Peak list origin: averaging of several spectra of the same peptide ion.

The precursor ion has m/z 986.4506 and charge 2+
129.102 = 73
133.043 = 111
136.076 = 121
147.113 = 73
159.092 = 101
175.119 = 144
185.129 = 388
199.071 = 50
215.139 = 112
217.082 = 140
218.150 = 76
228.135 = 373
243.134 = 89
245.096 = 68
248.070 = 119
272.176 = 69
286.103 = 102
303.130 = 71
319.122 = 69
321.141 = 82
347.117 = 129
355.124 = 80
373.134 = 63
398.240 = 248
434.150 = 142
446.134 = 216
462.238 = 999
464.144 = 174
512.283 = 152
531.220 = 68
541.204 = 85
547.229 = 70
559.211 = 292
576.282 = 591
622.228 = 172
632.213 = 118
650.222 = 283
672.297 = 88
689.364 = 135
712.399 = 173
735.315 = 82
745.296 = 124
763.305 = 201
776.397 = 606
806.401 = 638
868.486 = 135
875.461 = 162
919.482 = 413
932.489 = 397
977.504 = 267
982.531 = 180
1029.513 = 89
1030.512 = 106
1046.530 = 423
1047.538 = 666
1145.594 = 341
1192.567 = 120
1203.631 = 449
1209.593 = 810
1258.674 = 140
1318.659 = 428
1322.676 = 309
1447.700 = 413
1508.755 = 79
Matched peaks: 129.10 = y1-18, 133.04 = immonium C(cam), 136.08 = immonium Y, 147.11 = y1, 159.09 = immonium W, 199.07 = b2-18, 217.08 = b2, 218.15 = y2, 228.14 = int IN, 245.10 = int PM(ox), 248.07 = int SC(cam), 286.10 = b3-18, 319.12 = int C(cam)W-28, 347.12 = int C(cam)W, 398.24 = y4-64, 434.15 = int SC(cam)W, 446.13 = b4-18, 462.24 = y4, 464.14 = b4, 512.28 = y5-64, 547.23 = int SC(cam)WI, 576.28 = y5, 622.23 = a5, 632.21 = b5-18, 650.22 = b5, 689.36 = y6, 712.40 = y7-64, 735.32 = a6, 745.30 = b6-18, 763.31 = b6, 776.40 = y7, 868.49 = y9-64, 875.46 = y8, 932.49 = y9, 982.53 = y10-64, 1046.53 = y10, 1145.59 = y11-64, 1192.57 = y11-17, 1209.59 = y11, 1258.67 = y12-64, 1322.68 = y12, 1508.76 = y13
Possible sequences:
* DTSC(cam)WIYNGVSINPM(ox)AK - 99%
Molecular formula: C85H130N22O28S2; Monoisotopic mass: 1970.8866 Da; Explained intensity: 64%; Bond coverage: 13 of 16; Residues whose order the peaks leave open: D1-T2, S3-C4, P14-M15

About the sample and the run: Origin (species): Escherichia coli. Fragmentation = HCD.